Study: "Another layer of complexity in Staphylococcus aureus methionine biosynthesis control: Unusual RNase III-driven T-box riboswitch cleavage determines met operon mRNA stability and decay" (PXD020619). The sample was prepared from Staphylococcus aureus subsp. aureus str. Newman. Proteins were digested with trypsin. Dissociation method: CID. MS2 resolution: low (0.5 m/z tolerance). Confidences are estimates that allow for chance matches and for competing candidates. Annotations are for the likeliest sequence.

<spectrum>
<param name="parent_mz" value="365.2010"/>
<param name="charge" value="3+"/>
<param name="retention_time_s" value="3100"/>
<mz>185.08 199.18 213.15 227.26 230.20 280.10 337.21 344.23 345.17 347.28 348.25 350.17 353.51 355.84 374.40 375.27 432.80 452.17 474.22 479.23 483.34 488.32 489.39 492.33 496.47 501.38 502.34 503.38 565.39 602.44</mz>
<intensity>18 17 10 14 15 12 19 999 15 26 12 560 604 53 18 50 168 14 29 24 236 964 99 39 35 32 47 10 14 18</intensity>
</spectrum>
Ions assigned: y6++ 375.27 | y7++ 432.80 | y8++ 483.34 | b4 492.33 | y5 602.44
Top hit: [Carbamidomethyl]-ATDFIDKVK
Confidence: 35%
Could also be: n/a
Measured neutral mass: 1092.581 Da